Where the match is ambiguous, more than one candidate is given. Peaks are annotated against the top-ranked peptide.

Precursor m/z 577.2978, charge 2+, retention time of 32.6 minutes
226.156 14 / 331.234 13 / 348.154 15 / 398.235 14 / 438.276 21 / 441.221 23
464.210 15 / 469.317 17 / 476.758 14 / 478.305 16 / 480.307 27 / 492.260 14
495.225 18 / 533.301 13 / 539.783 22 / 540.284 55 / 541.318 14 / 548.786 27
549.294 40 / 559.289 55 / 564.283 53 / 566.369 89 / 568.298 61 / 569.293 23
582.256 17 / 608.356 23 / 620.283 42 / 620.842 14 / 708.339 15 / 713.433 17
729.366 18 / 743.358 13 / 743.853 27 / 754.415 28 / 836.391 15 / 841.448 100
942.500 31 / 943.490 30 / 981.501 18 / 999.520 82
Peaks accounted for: y3+ = 331.234, y4+ = 478.305, y6+ = 754.415, y7+ = 841.448, y8+ = 942.500, y9+ = 999.520, y10++ = 548.786, y9-H2O+ = 981.501, y10-H2O++ = 539.783, y10-NH3++ = 540.284, precursor-H2O++ = 568.298, int(EFA) = 348.154, int(FEFA) = 495.225
Peptide candidates:
#1 GPGTSFEFALK (99%)
Intensity explained: 42%; Neutral mass: 1152.581 Da; Residues whose order the peaks leave open: F6-E7, A9-K11

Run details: The sample was taken from Ovis aries. Proteomic profiling of biodegradable small-diameter tissue-engineered vascular grafts explanted from the sheep carotid artery after long-term implantation, to find molecular signatures of graft remodelling or failure. Grafts are compared with intact contralateral carotid arteries from the same animals. Proteolytic enzyme: trypsin. Spectrometer: timsTOF Pro.